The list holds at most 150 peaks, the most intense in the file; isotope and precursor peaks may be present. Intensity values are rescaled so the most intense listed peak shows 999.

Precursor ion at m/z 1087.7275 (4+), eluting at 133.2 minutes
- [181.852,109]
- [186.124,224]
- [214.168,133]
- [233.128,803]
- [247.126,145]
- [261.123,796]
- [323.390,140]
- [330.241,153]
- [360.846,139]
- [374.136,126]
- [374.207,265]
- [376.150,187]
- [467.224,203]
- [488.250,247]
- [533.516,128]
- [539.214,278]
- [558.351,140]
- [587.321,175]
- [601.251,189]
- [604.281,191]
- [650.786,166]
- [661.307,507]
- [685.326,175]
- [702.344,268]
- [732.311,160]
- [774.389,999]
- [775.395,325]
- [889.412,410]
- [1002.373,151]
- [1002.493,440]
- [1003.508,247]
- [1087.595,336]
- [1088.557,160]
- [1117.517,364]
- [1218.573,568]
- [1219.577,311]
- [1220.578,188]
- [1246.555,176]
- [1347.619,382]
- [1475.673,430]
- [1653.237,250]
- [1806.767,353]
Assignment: YDPYINVDPGTM(ox)SPYQHGEVYVTDDGAETDLDLGHYER (0.90)
Modifications: oxidation on M12; Theoretical neutral mass: 4346.8862 Da; Matched intensity: 72%; Protein: CTP synthase (pyrG, P59040); Organism: Chlorobaculum tepidum; Observed mass: 4346.881 Da; Residues the ladder does not order: Y1-P3, I5-V22, T23-D25, G26-A27, Y36-R38
What each peak is: 467.224 y3, 604.281 y4, 661.307 y5, 774.389 y6, 889.412 y7, 1002.493 y8, 1117.517 y9, 1218.573 y10, 1347.619 y11, 1475.673 y13, 1806.767 y16, 376.150 b3, 539.214 b4, 233.128 internal PY-CO, 261.123 internal PY, 374.207 internal PYI, 488.250 internal PYIN, 587.321 internal PYINV, 702.344 internal PYINVD, 775.395 y6 iso1, 1219.577 y10 iso1, 1220.578 y10 iso2

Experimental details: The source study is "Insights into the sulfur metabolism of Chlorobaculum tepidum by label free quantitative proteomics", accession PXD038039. Organism of origin: Chlorobaculum tepidum TLS. The proteins underwent trypsin digestion. MS2 fragmentation method: HCD.